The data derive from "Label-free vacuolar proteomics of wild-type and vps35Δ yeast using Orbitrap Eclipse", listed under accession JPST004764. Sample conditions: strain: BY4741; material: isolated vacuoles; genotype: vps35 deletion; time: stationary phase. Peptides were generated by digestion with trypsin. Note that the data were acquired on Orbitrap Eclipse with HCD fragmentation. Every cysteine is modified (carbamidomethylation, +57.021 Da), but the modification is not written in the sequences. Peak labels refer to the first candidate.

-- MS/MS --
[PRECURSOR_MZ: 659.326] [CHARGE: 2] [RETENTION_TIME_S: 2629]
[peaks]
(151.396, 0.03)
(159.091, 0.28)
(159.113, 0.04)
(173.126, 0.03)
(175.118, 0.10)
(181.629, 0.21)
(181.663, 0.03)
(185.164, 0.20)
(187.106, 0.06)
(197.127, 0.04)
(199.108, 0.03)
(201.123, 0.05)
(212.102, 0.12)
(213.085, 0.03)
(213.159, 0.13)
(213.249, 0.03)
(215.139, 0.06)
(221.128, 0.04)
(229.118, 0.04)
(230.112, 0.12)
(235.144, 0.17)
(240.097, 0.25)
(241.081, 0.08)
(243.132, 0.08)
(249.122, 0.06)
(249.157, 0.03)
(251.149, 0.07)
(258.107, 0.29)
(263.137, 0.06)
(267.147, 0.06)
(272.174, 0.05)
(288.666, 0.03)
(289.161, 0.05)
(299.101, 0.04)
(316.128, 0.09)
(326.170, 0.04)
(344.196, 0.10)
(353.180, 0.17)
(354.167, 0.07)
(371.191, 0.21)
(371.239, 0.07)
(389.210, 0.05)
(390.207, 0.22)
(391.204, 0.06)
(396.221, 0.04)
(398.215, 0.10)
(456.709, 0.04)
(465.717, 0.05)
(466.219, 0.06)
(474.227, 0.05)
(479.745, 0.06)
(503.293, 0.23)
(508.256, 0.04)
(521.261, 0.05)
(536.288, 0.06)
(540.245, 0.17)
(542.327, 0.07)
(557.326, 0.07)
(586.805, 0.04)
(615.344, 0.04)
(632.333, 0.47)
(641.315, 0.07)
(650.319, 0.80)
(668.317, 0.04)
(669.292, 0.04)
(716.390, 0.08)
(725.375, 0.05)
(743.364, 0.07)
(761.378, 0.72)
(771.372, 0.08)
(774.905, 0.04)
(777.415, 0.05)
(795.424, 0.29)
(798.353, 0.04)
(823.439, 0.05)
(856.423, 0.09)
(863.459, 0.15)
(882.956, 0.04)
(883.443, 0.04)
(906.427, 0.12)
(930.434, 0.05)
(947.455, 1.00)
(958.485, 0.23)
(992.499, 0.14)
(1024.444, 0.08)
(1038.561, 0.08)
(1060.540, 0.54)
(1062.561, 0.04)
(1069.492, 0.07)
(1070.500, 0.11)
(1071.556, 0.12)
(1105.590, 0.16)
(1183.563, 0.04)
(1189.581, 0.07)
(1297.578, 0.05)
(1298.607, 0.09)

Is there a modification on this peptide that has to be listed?
Negative.

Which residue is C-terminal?
Residue: arginine (R).

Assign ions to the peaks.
[(175.118, "y1 +R"), (289.161, "y2 +N"), (390.207, "y3 +T"), (503.293, "y4 +I"), (632.333, "y5 +E"), (761.378, "y6 +E"), (947.455, "y7 +W"), (474.227, "y7++"), (1060.540, "y8 +I"), (1189.581, "y9 +E"), (258.107, "b2 +QE"), (371.191, "b3 +I"), (743.364, "y6-H2O"), (930.434, "y7-NH3"), (465.717, "y7-NH3++"), (240.097, "b2-H2O"), (241.081, "b2-NH3"), (353.180, "b3-H2O"), (354.167, "b3-NH3"), (540.245, "b4-NH3"), (669.292, "b5-NH3"), (230.112, "a2"), (650.319, "p-H2O++"), (197.127, "internal IT-H2O"), (215.139, "internal IT"), (243.132, "internal EI"), (316.128, "internal WE"), (159.091, "imm. W"), (466.219, "y7-NH3++ isotope")]

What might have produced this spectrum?
QEIWEEITNR
Reliability: very strong, 99%
Could also be: nothing close

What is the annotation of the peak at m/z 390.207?
The peak at m/z 390.207 is assigned to y3, which represents the last 3 residues (TNR), charge 1+.

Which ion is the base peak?
m/z 947.455 = y7; the last 7 residues (WEEITNR), charge 1+.

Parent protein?
Spindle pole body assembly component MPS3 (MPS3, P47069), residues 378 to 387.

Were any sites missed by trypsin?
No.